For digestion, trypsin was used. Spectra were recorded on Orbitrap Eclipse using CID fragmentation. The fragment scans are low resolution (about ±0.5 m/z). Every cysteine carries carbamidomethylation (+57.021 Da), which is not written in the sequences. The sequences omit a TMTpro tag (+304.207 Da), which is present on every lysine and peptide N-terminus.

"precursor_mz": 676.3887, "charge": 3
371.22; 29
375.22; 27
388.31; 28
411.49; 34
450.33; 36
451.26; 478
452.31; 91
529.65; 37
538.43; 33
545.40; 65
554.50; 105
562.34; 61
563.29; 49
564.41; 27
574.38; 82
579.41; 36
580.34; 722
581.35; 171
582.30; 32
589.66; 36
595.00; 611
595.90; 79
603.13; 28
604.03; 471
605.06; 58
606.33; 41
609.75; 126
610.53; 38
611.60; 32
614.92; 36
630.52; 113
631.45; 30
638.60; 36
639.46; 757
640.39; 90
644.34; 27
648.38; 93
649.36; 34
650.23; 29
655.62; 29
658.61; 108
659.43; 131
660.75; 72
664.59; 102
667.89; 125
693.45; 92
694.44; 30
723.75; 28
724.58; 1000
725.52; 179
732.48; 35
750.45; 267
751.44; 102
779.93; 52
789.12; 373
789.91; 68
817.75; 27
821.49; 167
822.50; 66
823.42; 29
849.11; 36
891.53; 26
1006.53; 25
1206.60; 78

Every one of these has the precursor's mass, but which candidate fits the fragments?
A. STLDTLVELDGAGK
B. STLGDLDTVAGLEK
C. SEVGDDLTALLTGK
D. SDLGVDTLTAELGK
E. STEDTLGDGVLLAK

The answer is B, STLGDLDTVAGLEK. b and y ion matches: 6 for A, 10 for B, 2 for C, 6 for D and 4 for E.

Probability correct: 99%
Explained peaks: 724.58 b12²⁺; 639.46 b10²⁺; 580.34 y2; 595.00 b9-H2O²⁺; 451.26 y1; 604.03 b9²⁺; 789.12 b13²⁺; 750.45 y4; 581.35 y2 isotope; 821.49 y5; 667.89 b11²⁺; 630.52 b10-H2O²⁺; 554.50 b8²⁺; 751.44 y4 isotope; 693.45 y3; 452.31 y1 isotope; 1206.60 b9; 822.50 y5 isotope; 562.34 y2-H2O; 779.93 b13-H2O²⁺; 606.33 b3; 732.48 y4-H2O; 694.44 y3 isotope; 891.53 b6; 1006.53 b7